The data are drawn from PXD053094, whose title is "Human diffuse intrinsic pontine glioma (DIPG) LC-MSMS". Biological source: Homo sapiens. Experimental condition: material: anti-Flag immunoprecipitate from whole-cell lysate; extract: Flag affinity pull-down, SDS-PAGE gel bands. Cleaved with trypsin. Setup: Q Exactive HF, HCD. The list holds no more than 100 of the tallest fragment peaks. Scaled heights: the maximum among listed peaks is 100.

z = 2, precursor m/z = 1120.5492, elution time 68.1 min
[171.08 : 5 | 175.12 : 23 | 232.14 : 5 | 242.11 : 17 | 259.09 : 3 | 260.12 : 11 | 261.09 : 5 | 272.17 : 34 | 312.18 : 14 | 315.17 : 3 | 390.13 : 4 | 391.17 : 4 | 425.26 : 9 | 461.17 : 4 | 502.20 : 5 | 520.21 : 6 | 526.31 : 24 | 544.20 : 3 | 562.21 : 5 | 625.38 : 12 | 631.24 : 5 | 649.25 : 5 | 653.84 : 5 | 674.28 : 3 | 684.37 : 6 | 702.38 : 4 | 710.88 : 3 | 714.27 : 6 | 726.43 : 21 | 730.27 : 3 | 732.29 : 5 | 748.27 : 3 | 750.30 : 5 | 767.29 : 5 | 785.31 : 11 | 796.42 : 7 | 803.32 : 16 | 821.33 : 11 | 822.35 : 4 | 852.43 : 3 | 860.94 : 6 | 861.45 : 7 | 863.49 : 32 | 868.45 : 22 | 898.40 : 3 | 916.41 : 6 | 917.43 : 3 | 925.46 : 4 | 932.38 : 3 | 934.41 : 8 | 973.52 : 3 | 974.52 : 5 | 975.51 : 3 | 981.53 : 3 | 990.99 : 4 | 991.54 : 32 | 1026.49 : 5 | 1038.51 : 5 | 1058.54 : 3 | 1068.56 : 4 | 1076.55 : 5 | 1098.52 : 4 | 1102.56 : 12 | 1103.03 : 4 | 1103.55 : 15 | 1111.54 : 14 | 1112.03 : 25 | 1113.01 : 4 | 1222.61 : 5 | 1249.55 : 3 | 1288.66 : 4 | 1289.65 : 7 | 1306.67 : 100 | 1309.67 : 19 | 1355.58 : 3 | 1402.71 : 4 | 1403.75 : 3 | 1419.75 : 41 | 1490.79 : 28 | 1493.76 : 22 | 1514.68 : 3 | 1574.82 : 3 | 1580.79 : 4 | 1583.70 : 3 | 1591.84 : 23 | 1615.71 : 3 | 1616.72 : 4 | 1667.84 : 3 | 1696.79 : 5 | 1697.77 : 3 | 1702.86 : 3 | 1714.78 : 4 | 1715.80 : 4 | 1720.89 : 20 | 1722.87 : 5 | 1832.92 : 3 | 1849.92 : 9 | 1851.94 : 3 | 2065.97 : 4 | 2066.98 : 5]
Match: STAMEETAIWEQHTVTLHR
Match probability: 0.99
PTMs: none; Monoisotopic mass: 2239.0692 Da; Error: +6.6 ppm; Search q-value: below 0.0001; Protein: Tight junction protein 1 (TJP1, Q07157); Protein's organism: Homo sapiens; Observed mass: 2239.084 Da; Residues whose order the peaks leave open: S1-T2, W10-E11
Peak annotations:
b2-H2O 171.08
y1 175.12
b3-H2O 242.11
int EE 259.09
b3 260.12
int ME 261.09
y2 312.18
int MEE 390.13
b4 391.17
y3 425.26
int AMEE 461.17
b5-H2O 502.20
b5 520.21
y4 526.31
y5 625.38
b6-H2O 631.24
b6 649.25
y10^2+ 653.84
y6 726.43
b7-H2O 732.29
b7 750.30
y13^2+ 796.42
b8-H2O 803.32
b8 821.33
y14-NH3^2+ 852.43
y14^2+ 860.94
y14^2+ isotope 861.45
y7 863.49
b9-H2O 916.41
y15^2+ 925.46
b9 934.41
y8-H2O 973.52
y8-NH3 974.52
y16^2+ 990.99
y8 991.54
y17^2+ 1026.49
y9-NH3 1103.55
parent-H2O^2+ 1111.54
parent-NH3^2+ 1112.03
b11 1249.55
y10-H2O 1288.66
y10-NH3 1289.65
y10 1306.67
y11-NH3 1402.71
y11 1419.75
y12 1490.79
b13 1514.68
y13-NH3 1574.82
y13 1591.84
b14 1615.71
b14 isotope 1616.72
b15-H2O 1696.79
b15-NH3 1697.77
y14-H2O 1702.86
b15 1714.78
y14 1720.89
y15-NH3 1832.92
y15 1849.92
b18 2065.97
b18 isotope 2066.98